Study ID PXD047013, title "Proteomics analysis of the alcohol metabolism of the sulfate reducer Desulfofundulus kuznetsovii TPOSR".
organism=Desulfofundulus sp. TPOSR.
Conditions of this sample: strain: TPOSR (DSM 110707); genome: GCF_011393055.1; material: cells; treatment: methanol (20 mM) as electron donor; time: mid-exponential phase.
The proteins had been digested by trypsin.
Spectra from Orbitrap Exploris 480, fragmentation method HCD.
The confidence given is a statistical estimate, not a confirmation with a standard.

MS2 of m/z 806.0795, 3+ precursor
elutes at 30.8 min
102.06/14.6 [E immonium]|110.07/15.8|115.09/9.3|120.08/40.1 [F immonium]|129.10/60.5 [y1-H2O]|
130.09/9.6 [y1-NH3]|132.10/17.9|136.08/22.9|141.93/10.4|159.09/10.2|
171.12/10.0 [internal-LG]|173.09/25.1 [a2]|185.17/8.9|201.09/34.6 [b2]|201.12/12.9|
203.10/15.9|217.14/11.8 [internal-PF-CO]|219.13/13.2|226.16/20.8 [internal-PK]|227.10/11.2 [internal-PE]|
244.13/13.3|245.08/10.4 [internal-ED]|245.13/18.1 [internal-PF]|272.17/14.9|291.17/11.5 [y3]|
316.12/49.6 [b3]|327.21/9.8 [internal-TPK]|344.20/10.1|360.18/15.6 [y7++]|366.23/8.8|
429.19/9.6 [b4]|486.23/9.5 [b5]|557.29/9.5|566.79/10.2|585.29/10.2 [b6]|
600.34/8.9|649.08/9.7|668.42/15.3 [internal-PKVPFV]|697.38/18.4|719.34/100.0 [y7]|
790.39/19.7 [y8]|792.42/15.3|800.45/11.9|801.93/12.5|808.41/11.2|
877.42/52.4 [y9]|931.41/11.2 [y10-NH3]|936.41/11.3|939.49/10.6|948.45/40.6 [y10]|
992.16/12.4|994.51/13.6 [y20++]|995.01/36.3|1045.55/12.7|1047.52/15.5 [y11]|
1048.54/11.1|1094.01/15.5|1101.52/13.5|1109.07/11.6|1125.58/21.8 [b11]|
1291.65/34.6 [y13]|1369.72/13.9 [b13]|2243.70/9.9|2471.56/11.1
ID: AEDLGVDTPKVPFVASAPEAMSGK, 99%
Modifications: none; Monoisotopic mass: 2415.1992 Da; Precursor mass error: +7.2 ppm; Intensity explained: 62%; Backbone bonds with an ion: 12 of 23; Observed mass: 2415.217 Da; Cleavage: one end was not made by the enzyme; Residues whose order the peaks leave open: A1-E2, D7-V11, P12-F13, P18-M21, S22-K24